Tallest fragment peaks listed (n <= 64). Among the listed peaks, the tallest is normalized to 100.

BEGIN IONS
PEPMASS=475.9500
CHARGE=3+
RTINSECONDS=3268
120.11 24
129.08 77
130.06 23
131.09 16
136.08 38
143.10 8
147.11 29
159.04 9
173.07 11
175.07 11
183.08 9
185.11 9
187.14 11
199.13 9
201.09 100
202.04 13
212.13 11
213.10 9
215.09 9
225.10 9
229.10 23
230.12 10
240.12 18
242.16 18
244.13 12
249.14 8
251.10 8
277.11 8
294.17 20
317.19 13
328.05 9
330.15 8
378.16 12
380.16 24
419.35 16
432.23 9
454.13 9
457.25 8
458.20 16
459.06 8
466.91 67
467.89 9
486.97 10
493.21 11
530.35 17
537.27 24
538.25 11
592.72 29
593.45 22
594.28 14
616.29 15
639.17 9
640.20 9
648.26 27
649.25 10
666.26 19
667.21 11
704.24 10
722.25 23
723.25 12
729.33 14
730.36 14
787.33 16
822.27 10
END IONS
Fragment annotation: y1-H2O = 129.08, y1 = 147.11, b2-NH3 = 225.10, b2 = 242.16, y3 = 317.19, b4 = 454.13, y9++ = 486.97, y6 = 616.29
Sequence: IQPDDKISLVGLK, 0.99
Formula: C64H112N16O20
Error: +3.0 ppm
Share of listed intensity explained: 16%
Cleavages seen: 5 of 12
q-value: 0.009
Protein match: Aconitate hydratase, mitochondrial (A0A913X5C2)
Neutral mass: 1424.828 Da

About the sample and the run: Sample source (organism): Exaiptasia diaphana. Sample conditions: material: host tissue fraction (symbionts removed). Protease: trypsin. Spectra from Orbitrap Fusion Lumos, fragmentation method HCD. The fragment scans are low resolution (about ±0.5 m/z).